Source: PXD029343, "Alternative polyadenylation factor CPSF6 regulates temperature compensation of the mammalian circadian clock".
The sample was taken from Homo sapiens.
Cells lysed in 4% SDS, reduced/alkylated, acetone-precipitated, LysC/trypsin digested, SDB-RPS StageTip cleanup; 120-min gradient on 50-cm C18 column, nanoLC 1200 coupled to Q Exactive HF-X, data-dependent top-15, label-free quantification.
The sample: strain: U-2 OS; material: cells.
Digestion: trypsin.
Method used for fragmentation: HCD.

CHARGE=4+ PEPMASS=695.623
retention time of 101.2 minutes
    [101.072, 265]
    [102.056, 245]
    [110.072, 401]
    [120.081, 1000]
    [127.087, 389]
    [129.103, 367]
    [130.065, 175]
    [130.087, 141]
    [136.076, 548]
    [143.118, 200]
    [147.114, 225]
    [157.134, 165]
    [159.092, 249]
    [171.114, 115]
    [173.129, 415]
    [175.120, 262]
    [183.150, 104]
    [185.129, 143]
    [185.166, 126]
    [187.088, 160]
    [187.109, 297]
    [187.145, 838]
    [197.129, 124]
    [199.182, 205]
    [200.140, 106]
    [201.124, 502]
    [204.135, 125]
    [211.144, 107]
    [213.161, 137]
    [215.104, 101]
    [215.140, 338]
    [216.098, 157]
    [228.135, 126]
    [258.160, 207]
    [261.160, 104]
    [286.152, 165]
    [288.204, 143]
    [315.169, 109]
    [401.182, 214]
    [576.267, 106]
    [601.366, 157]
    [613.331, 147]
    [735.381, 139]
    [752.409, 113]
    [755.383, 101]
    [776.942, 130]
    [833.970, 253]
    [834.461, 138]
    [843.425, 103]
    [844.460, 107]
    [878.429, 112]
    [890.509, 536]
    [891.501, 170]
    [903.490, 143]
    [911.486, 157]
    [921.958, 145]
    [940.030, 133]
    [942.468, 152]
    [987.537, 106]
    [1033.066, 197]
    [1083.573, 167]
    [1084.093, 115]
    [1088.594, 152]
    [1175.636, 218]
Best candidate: VWDVNTGEVLNTLIHHNEAVLHLR (prob. 99%)
Modifications: none | Formula: C124H195N37O36 | Calculated monoisotopic mass: 2778.4565 Da | Backbone bonds with an ion: 12 of 23 | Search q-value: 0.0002 | Source protein: F-box/WD repeat-containing protein 11 (FBXW11, Q9UKB1) | Observed mass: 2778.463 Da | Order not fixed by the main ion series: V1-W2, V4-N5, G7-E8, T12-I14, H16-H22
Annotated peaks: 890.51 y15++, 110.07 imm. H, 175.12 y1, 833.97 y14++, 159.09 imm. W, 102.06 imm. E, 401.18 b3, 258.16 a2, 1033.07 y18++, 1083.57 y19++, 286.15 b2, 1088.59 y9, 613.33 y10++, 288.20 y2, 940.03 y16++, 776.94 y13++, 315.17 internal VNT, 261.16 y4-NH3++